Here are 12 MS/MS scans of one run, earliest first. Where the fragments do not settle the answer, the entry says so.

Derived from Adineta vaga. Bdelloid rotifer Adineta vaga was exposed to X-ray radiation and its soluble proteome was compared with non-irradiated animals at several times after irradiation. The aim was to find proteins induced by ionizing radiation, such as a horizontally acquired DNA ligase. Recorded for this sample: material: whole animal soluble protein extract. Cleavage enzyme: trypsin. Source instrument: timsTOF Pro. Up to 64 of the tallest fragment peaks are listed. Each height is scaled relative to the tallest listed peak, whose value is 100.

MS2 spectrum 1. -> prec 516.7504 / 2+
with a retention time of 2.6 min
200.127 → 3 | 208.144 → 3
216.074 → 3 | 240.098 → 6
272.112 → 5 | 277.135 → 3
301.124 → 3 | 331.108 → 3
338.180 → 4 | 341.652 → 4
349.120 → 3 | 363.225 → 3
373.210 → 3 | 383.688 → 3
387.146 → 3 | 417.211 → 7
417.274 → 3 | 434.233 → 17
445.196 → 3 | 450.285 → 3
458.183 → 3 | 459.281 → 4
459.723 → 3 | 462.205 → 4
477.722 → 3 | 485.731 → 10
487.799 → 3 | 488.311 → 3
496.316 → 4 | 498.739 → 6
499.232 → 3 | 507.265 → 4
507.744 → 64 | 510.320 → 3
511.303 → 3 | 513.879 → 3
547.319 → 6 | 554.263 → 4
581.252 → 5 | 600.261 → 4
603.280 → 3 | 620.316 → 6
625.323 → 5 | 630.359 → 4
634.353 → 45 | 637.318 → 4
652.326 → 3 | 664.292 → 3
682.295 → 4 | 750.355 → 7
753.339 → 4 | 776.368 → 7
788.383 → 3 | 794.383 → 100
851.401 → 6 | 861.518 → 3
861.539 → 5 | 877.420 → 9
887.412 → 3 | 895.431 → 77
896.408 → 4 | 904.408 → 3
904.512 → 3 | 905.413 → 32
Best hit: HTC[Carbamidomethyl]SITASR (0.95)
Elemental formula: C40H69N15O15S
Calculated mass: 1031.4818 Da
Matched intensity: 64%
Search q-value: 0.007
Annotated peaks:
200.127 → 3 "unassigned" | 208.144 → 3 "unassigned"
216.074 → 3 "unassigned" | 240.098 → 6 "unassigned"
272.112 → 5 "unassigned" | 277.135 → 3 "unassigned"
301.124 → 3 "unassigned" | 331.108 → 3 "internal TC[Carbamidomethyl]S-18"
338.180 → 4 "unassigned" | 341.652 → 4 "b_6-18^2"
349.120 → 3 "internal TC[Carbamidomethyl]S" | 363.225 → 3 "unassigned"
373.210 → 3 "internal SITA" | 383.688 → 3 "unassigned"
387.146 → 3 "unassigned" | 417.211 → 7 "y_4-17"
417.274 → 3 "unassigned" | 434.233 → 17 "y_4"
445.196 → 3 "unassigned" | 450.285 → 3 "unassigned"
458.183 → 3 "unassigned" | 459.281 → 4 "unassigned"
459.723 → 3 "unassigned" | 462.205 → 4 "internal TC[Carbamidomethyl]SI"
477.722 → 3 "unassigned" | 485.731 → 10 "unassigned"
487.799 → 3 "unassigned" | 488.311 → 3 "unassigned"
496.316 → 4 "unassigned" | 498.739 → 6 "unassigned"
499.232 → 3 "unassigned" | 507.265 → 4 "unassigned"
507.744 → 64 "p-18^2" | 510.320 → 3 "unassigned"
511.303 → 3 "unassigned" | 513.879 → 3 "unassigned"
547.319 → 6 "y_5" | 554.263 → 4 "unassigned"
581.252 → 5 "b_5-18" | 600.261 → 4 "unassigned"
603.280 → 3 "unassigned" | 620.316 → 6 "unassigned"
625.323 → 5 "unassigned" | 630.359 → 4 "unassigned"
634.353 → 45 "y_6" | 637.318 → 4 "unassigned"
652.326 → 3 "unassigned" | 664.292 → 3 "unassigned"
682.295 → 4 "b_6-18" | 750.355 → 7 "unassigned"
753.339 → 4 "b_7-18" | 776.368 → 7 "y_7-18"
788.383 → 3 "unassigned" | 794.383 → 100 "y_7"
851.401 → 6 "unassigned" | 861.518 → 3 "unassigned"
861.539 → 5 "unassigned" | 877.420 → 9 "y_8-18"
887.412 → 3 "unassigned" | 895.431 → 77 "y_8"
896.408 → 4 "unassigned" | 904.408 → 3 "unassigned"
904.512 → 3 "unassigned" | 905.413 → 32 "unassigned"

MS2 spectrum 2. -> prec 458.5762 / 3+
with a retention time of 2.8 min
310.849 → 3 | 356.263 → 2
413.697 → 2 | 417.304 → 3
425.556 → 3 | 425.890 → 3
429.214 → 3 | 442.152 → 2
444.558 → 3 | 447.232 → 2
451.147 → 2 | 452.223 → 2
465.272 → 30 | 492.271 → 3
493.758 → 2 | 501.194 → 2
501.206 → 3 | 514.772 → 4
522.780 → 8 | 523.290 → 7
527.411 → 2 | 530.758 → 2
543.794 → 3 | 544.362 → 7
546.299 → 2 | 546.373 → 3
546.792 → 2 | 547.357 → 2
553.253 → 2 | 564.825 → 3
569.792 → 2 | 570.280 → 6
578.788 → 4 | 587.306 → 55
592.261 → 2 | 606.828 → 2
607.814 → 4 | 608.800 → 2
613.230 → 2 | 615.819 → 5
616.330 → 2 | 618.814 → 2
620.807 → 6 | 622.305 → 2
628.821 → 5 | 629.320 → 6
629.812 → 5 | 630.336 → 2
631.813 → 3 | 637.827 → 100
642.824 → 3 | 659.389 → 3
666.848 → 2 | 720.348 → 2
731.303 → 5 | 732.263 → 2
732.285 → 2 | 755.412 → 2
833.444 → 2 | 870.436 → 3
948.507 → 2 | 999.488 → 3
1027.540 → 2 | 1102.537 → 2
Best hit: VTEDNRDQLKR (0.95)
Elemental formula: C55H96N20O21
Calculated mass: 1372.7059 Da
Matched intensity: 63%
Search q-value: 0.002
Annotated peaks:
310.849 → 3 "unassigned" | 356.263 → 2 "unassigned"
413.697 → 2 "unassigned" | 417.304 → 3 "unassigned"
425.556 → 3 "y_10^3" | 425.890 → 3 "y_10^3 M+1"
429.214 → 3 "unassigned" | 442.152 → 2 "unassigned"
444.558 → 3 "unassigned" | 447.232 → 2 "unassigned"
451.147 → 2 "unassigned" | 452.223 → 2 "unassigned"
465.272 → 30 "y_7^2" | 492.271 → 3 "unassigned"
493.758 → 2 "unassigned" | 501.194 → 2 "unassigned"
501.206 → 3 "internal DNRD" | 514.772 → 4 "unassigned"
522.780 → 8 "y_8^2" | 523.290 → 7 "unassigned"
527.411 → 2 "unassigned" | 530.758 → 2 "unassigned"
543.794 → 3 "unassigned" | 544.362 → 7 "y_4"
546.299 → 2 "unassigned" | 546.373 → 3 "unassigned"
546.792 → 2 "unassigned" | 547.357 → 2 "unassigned"
553.253 → 2 "unassigned" | 564.825 → 3 "unassigned"
569.792 → 2 "unassigned" | 570.280 → 6 "unassigned"
578.788 → 4 "y_9-17^2" | 587.306 → 55 "y_9^2"
592.261 → 2 "unassigned" | 606.828 → 2 "unassigned"
607.814 → 4 "unassigned" | 608.800 → 2 "unassigned"
613.230 → 2 "unassigned" | 615.819 → 5 "unassigned"
616.330 → 2 "unassigned" | 618.814 → 2 "unassigned"
620.807 → 6 "unassigned" | 622.305 → 2 "unassigned"
628.821 → 5 "y_10-18^2" | 629.320 → 6 "y_10-17^2"
629.812 → 5 "unassigned" | 630.336 → 2 "unassigned"
631.813 → 3 "unassigned" | 637.827 → 100 "y_10^2"
642.824 → 3 "unassigned" | 659.389 → 3 "y_5"
666.848 → 2 "unassigned" | 720.348 → 2 "unassigned"
731.303 → 5 "unassigned" | 732.263 → 2 "unassigned"
732.285 → 2 "unassigned" | 755.412 → 2 "unassigned"
833.444 → 2 "unassigned" | 870.436 → 3 "unassigned"
948.507 → 2 "unassigned" | 999.488 → 3 "unassigned"
1027.540 → 2 "y_8-17" | 1102.537 → 2 "unassigned"

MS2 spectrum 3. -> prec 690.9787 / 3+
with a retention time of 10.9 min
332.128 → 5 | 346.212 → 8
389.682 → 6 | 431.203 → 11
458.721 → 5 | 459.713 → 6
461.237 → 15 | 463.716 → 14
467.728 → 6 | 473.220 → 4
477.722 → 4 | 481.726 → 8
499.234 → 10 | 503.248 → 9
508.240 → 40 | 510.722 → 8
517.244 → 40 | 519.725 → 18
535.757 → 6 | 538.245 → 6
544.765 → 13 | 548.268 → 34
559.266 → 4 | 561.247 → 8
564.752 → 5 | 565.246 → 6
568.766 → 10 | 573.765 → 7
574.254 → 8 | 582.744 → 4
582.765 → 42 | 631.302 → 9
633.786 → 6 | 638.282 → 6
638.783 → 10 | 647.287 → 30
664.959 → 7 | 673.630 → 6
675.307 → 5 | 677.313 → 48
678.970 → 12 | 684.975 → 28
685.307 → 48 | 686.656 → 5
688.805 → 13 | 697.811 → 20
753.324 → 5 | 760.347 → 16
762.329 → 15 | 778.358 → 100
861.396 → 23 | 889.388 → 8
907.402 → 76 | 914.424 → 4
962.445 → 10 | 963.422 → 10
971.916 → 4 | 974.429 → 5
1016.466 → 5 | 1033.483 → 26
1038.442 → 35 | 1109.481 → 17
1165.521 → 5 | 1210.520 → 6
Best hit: KGEKSDEATAM[Oxidation]ETDSEAQK (0.80)
Annotated peaks:
332.128 → 5 "unassigned" | 346.212 → 8 "y_3"
389.682 → 6 "y_7^2" | 431.203 → 11 "unassigned"
458.721 → 5 "unassigned" | 459.713 → 6 "unassigned"
461.237 → 15 "unassigned" | 463.716 → 14 "unassigned"
467.728 → 6 "unassigned" | 473.220 → 4 "unassigned"
477.722 → 4 "unassigned" | 481.726 → 8 "unassigned"
499.234 → 10 "unassigned" | 503.248 → 9 "unassigned"
508.240 → 40 "unassigned" | 510.722 → 8 "unassigned"
517.244 → 40 "unassigned" | 519.725 → 18 "unassigned"
535.757 → 6 "unassigned" | 538.245 → 6 "unassigned"
544.765 → 13 "unassigned" | 548.268 → 34 "unassigned"
559.266 → 4 "unassigned" | 561.247 → 8 "unassigned"
564.752 → 5 "unassigned" | 565.246 → 6 "unassigned"
568.766 → 10 "unassigned" | 573.765 → 7 "b_11-18^2"
574.254 → 8 "b_11-17^2" | 582.744 → 4 "unassigned"
582.765 → 42 "b_11^2" | 631.302 → 9 "unassigned"
633.786 → 6 "unassigned" | 638.282 → 6 "b_12-18^2"
638.783 → 10 "b_12-18^2 M+1" | 647.287 → 30 "b_12^2"
664.959 → 7 "unassigned" | 673.630 → 6 "unassigned"
675.307 → 5 "unassigned" | 677.313 → 48 "y_6"
678.970 → 12 "unassigned" | 684.975 → 28 "p-18^3"
685.307 → 48 "p-17^3" | 686.656 → 5 "unassigned"
688.805 → 13 "b_13-18^2" | 697.811 → 20 "b_13^2"
753.324 → 5 "unassigned" | 760.347 → 16 "y_7-18"
762.329 → 15 "unassigned" | 778.358 → 100 "y_7"
861.396 → 23 "unassigned" | 889.388 → 8 "y_8-18"
907.402 → 76 "y_8" | 914.424 → 4 "unassigned"
962.445 → 10 "unassigned" | 963.422 → 10 "unassigned"
971.916 → 4 "y_18^2" | 974.429 → 5 "unassigned"
1016.466 → 5 "unassigned" | 1033.483 → 26 "unassigned"
1038.442 → 35 "unassigned" | 1109.481 → 17 "unassigned"
1165.521 → 5 "unassigned" | 1210.520 → 6 "unassigned"

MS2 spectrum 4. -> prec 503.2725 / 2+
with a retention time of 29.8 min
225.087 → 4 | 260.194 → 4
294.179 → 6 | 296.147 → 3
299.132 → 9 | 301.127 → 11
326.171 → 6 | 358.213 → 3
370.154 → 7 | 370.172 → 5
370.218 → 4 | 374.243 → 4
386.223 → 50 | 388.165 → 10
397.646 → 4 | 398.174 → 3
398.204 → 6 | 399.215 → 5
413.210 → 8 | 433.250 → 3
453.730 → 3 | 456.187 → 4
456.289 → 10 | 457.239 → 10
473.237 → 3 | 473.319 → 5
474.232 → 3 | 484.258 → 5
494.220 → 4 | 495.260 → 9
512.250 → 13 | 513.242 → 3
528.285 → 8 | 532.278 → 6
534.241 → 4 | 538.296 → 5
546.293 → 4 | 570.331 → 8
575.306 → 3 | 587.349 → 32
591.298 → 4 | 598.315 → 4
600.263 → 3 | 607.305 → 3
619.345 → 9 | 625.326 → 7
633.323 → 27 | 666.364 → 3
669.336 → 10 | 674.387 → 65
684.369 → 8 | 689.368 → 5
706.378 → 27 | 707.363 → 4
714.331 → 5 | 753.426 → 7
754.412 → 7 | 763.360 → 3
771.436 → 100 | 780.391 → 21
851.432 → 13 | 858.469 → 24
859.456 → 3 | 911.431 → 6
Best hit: FSPSNVNLK (0.90)
Elemental formula: C45H72N12O14
Calculated mass: 1004.5291 Da
Matched intensity: 50%
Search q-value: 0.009
Annotated peaks:
225.087 → 4 "unassigned" | 260.194 → 4 "y_2"
294.179 → 6 "y_5^2" | 296.147 → 3 "unassigned"
299.132 → 9 "unassigned" | 301.127 → 11 "unassigned"
326.171 → 6 "unassigned" | 358.213 → 3 "unassigned"
370.154 → 7 "unassigned" | 370.172 → 5 "unassigned"
370.218 → 4 "unassigned" | 374.243 → 4 "y_3"
386.223 → 50 "y_7^2" | 388.165 → 10 "unassigned"
397.646 → 4 "unassigned" | 398.174 → 3 "unassigned"
398.204 → 6 "internal PSNV" | 399.215 → 5 "unassigned"
413.210 → 8 "unassigned" | 433.250 → 3 "unassigned"
453.730 → 3 "unassigned" | 456.187 → 4 "unassigned"
456.289 → 10 "y_4-17" | 457.239 → 10 "unassigned"
473.237 → 3 "unassigned" | 473.319 → 5 "unassigned"
474.232 → 3 "unassigned" | 484.258 → 5 "unassigned"
494.220 → 4 "unassigned" | 495.260 → 9 "unassigned"
512.250 → 13 "internal PSNVN" | 513.242 → 3 "unassigned"
528.285 → 8 "unassigned" | 532.278 → 6 "unassigned"
534.241 → 4 "unassigned" | 538.296 → 5 "unassigned"
546.293 → 4 "unassigned" | 570.331 → 8 "y_5-17"
575.306 → 3 "unassigned" | 587.349 → 32 "y_5"
591.298 → 4 "unassigned" | 598.315 → 4 "unassigned"
600.263 → 3 "unassigned" | 607.305 → 3 "unassigned"
619.345 → 9 "unassigned" | 625.326 → 7 "unassigned"
633.323 → 27 "unassigned" | 666.364 → 3 "unassigned"
669.336 → 10 "unassigned" | 674.387 → 65 "y_6"
684.369 → 8 "unassigned" | 689.368 → 5 "unassigned"
706.378 → 27 "unassigned" | 707.363 → 4 "unassigned"
714.331 → 5 "unassigned" | 753.426 → 7 "y_7-18"
754.412 → 7 "y_7-17" | 763.360 → 3 "unassigned"
771.436 → 100 "y_7" | 780.391 → 21 "unassigned"
851.432 → 13 "unassigned" | 858.469 → 24 "y_8"
859.456 → 3 "unassigned" | 911.431 → 6 "unassigned"

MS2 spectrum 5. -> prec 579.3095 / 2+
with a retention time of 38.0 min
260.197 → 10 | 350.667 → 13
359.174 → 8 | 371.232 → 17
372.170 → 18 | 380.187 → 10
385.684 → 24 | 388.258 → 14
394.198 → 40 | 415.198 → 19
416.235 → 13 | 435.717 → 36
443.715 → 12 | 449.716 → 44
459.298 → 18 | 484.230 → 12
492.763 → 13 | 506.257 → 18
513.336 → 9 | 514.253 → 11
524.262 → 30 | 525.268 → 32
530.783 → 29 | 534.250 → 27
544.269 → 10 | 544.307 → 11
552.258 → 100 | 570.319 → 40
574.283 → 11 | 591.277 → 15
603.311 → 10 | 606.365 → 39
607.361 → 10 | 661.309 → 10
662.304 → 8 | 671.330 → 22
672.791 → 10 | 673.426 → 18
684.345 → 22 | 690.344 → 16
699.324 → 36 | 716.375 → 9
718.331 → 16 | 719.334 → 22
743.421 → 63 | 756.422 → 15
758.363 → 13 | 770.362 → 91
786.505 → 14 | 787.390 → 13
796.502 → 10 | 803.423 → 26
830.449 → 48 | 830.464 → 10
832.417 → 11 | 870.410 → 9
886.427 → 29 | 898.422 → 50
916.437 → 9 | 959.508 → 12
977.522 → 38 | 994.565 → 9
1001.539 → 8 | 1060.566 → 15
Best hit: no reliable match

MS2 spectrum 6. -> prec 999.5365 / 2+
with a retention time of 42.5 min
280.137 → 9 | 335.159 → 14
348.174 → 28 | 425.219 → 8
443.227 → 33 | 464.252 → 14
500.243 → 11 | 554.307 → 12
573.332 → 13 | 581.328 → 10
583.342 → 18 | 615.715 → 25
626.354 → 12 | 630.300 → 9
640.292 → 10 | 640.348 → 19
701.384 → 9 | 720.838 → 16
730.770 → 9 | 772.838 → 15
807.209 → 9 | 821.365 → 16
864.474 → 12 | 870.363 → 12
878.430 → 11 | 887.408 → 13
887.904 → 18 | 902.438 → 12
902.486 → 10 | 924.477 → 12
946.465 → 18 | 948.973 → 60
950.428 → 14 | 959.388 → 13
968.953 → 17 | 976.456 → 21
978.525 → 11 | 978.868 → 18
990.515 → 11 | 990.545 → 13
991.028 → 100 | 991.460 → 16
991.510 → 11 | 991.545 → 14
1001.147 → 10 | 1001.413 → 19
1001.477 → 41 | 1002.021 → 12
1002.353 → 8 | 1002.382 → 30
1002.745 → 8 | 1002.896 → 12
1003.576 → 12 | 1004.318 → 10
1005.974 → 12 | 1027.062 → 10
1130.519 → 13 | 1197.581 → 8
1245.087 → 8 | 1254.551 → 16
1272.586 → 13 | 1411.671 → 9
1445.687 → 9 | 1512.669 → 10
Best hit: not identified

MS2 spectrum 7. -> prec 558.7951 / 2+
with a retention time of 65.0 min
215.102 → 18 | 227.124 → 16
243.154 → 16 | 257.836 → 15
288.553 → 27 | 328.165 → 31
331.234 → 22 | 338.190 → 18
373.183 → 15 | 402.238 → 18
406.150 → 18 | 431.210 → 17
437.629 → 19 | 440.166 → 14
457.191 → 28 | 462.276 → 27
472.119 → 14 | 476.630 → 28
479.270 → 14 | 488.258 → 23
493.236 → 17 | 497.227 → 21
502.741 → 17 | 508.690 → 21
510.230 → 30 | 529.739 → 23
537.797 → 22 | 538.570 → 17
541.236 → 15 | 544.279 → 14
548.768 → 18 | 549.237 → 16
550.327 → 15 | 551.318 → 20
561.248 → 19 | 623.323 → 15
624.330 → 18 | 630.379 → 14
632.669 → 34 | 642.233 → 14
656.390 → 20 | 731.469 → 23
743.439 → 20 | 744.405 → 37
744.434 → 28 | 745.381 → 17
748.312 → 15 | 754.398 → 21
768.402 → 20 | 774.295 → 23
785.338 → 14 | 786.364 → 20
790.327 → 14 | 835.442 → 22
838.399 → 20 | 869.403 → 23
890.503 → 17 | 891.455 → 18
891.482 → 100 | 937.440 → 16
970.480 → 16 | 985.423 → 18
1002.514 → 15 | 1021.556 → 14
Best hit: unknown

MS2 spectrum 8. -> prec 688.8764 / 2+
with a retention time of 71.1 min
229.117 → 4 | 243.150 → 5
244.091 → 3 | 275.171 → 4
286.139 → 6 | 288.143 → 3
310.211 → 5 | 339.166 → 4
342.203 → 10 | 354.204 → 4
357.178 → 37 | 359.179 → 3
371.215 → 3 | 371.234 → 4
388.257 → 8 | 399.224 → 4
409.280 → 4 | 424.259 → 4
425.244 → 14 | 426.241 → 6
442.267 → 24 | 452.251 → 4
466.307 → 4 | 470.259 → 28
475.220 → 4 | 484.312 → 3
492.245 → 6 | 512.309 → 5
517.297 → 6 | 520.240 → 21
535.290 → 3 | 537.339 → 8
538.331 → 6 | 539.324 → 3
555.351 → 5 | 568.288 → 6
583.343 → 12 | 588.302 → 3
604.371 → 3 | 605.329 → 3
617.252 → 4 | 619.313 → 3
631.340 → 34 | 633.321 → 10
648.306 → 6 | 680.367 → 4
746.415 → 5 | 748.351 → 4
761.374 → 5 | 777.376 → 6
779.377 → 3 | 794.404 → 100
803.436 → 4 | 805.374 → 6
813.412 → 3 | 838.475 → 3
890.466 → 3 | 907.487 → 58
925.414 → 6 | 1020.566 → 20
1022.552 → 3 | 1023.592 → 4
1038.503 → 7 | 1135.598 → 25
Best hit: none found

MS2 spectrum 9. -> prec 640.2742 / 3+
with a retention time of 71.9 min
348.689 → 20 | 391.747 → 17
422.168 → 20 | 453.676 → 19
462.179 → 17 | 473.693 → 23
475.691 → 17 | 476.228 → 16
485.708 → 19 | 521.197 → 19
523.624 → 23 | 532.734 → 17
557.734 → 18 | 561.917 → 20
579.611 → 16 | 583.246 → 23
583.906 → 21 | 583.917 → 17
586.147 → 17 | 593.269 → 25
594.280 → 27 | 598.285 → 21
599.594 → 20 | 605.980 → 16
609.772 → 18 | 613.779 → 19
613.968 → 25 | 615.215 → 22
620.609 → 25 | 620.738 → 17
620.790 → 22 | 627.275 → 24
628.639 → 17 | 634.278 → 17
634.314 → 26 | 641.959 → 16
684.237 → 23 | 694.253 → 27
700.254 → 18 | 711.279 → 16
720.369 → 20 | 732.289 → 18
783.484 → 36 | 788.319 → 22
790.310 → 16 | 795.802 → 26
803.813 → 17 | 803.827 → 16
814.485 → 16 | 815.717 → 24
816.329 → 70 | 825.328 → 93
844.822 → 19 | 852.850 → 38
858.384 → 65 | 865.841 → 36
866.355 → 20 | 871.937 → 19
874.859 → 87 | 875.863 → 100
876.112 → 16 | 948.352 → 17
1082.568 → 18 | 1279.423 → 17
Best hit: not identified

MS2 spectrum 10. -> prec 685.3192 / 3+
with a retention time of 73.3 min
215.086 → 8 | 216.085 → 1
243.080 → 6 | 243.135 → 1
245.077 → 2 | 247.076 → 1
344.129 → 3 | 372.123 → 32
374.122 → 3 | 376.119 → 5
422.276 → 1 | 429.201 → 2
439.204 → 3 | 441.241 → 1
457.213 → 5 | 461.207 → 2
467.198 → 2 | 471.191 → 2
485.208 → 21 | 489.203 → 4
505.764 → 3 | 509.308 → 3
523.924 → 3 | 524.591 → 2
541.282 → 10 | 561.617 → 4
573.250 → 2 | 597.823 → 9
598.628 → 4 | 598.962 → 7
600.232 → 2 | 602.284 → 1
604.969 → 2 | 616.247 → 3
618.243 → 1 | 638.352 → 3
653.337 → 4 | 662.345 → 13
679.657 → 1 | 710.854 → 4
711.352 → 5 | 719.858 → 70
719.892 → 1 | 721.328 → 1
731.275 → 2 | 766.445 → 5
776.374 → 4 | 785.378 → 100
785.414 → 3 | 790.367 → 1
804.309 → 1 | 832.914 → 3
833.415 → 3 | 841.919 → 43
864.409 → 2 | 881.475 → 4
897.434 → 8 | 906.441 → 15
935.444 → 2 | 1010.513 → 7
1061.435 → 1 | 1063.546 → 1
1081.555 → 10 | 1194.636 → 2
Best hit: no reliable match

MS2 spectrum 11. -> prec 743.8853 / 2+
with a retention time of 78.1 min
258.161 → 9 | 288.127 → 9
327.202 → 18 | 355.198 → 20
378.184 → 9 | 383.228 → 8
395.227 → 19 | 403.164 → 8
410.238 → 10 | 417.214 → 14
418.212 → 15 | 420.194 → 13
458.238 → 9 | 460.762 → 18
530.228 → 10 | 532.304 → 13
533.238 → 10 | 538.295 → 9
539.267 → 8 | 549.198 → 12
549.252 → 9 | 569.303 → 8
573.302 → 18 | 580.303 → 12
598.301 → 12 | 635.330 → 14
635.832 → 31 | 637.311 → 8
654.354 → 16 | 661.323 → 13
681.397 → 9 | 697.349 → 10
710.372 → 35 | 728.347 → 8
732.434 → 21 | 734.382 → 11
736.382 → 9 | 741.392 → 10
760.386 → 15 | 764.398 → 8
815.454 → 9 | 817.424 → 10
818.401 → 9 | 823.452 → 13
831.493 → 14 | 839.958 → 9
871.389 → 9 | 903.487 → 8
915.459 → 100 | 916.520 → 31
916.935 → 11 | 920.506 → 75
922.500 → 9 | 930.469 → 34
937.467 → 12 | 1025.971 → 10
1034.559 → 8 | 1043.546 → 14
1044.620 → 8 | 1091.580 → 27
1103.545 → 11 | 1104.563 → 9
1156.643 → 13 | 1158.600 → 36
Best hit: FTFGNPILSDTFK (0.95)
Elemental formula: C71H103N15O20
Calculated mass: 1485.7504 Da
Matched intensity: 22%
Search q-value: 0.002
Protein match: Nephrocystin-3 (EDS130_LOCUS20750, A0A816DJ49)
Annotated peaks:
258.161 → 9 "unassigned" | 288.127 → 9 "unassigned"
327.202 → 18 "unassigned" | 355.198 → 20 "unassigned"
378.184 → 9 "b_3-18" | 383.228 → 8 "unassigned"
395.227 → 19 "y_3" | 403.164 → 8 "unassigned"
410.238 → 10 "unassigned" | 417.214 → 14 "unassigned"
418.212 → 15 "unassigned" | 420.194 → 13 "unassigned"
458.238 → 9 "unassigned" | 460.762 → 18 "y_8^2"
530.228 → 10 "unassigned" | 532.304 → 13 "unassigned"
533.238 → 10 "unassigned" | 538.295 → 9 "unassigned"
539.267 → 8 "unassigned" | 549.198 → 12 "unassigned"
549.252 → 9 "b_5-18" | 569.303 → 8 "unassigned"
573.302 → 18 "unassigned" | 580.303 → 12 "unassigned"
598.301 → 12 "unassigned" | 635.330 → 14 "unassigned"
635.832 → 31 "unassigned" | 637.311 → 8 "unassigned"
654.354 → 16 "unassigned" | 661.323 → 13 "unassigned"
681.397 → 9 "unassigned" | 697.349 → 10 "unassigned"
710.372 → 35 "y_6" | 728.347 → 8 "unassigned"
732.434 → 21 "unassigned" | 734.382 → 11 "unassigned"
736.382 → 9 "unassigned" | 741.392 → 10 "unassigned"
760.386 → 15 "unassigned" | 764.398 → 8 "unassigned"
815.454 → 9 "unassigned" | 817.424 → 10 "unassigned"
818.401 → 9 "unassigned" | 823.452 → 13 "y_7"
831.493 → 14 "unassigned" | 839.958 → 9 "unassigned"
871.389 → 9 "unassigned" | 903.487 → 8 "y_8-17"
915.459 → 100 "unassigned" | 916.520 → 31 "unassigned"
916.935 → 11 "unassigned" | 920.506 → 75 "y_8"
922.500 → 9 "unassigned" | 930.469 → 34 "unassigned"
937.467 → 12 "unassigned" | 1025.971 → 10 "unassigned"
1034.559 → 8 "y_9" | 1043.546 → 14 "unassigned"
1044.620 → 8 "unassigned" | 1091.580 → 27 "y_10"
1103.545 → 11 "unassigned" | 1104.563 → 9 "unassigned"
1156.643 → 13 "unassigned" | 1158.600 → 36 "unassigned"

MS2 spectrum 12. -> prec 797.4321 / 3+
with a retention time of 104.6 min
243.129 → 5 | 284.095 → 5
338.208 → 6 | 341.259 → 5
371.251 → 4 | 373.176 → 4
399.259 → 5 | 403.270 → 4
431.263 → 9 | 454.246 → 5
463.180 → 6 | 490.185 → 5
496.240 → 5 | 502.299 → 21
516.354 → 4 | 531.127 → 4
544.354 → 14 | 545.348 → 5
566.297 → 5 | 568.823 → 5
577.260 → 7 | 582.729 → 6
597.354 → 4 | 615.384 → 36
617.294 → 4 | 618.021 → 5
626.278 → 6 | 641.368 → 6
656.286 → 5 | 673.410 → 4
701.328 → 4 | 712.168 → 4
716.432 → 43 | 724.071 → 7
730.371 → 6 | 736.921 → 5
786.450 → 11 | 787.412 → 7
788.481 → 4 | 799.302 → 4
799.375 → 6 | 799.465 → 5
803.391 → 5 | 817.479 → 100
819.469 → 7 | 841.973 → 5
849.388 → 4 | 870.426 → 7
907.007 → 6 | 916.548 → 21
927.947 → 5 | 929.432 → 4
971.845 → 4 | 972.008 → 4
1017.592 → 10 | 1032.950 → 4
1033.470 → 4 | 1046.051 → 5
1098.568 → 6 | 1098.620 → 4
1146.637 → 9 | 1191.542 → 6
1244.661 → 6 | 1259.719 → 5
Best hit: unknown